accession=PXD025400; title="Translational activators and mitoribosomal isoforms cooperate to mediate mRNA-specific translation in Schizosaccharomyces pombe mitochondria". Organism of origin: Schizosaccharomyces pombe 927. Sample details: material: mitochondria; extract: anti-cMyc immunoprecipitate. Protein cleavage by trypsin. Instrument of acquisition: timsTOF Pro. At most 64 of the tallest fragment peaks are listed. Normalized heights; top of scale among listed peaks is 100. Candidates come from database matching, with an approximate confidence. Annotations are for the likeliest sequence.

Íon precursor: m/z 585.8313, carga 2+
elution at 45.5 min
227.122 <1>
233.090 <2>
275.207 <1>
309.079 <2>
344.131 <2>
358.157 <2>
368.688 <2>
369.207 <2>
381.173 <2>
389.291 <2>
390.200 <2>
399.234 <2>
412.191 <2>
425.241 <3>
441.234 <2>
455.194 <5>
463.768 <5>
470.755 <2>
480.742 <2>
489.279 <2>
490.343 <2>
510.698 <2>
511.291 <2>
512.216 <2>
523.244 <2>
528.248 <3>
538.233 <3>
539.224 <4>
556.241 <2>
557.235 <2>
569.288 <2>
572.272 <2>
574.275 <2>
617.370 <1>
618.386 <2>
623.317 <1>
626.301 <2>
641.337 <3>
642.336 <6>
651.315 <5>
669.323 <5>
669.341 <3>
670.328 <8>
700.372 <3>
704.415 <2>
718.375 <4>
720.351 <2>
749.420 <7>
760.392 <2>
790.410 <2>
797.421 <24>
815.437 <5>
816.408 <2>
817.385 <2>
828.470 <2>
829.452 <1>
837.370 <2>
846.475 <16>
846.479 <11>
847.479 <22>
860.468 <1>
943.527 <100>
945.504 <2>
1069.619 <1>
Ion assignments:
y(2)	275.21
int PPME	455.19
int PPMET	556.24
int PMETL	572.27
y(5)	618.39
int PPMETL	669.32
int PMETLK	700.37
y(6)	749.42
y(7)-H2O	828.47
y(7)-NH3	829.45
y(7)	846.48
y(8)	943.53
Ranked matches:
1) NLPPMETLKK, 0.99
Elemental formula: C52H91N13O15S | Mass error: +0.2 ppm | Matched intensity: 45% | Protein: Squalene epoxidase erg1 (erg1, Q9C1W3) | Protein positions: 234-243 | Species: Schizosaccharomyces pombe | Order not fixed by the main ion series: N1-L2, E6-L8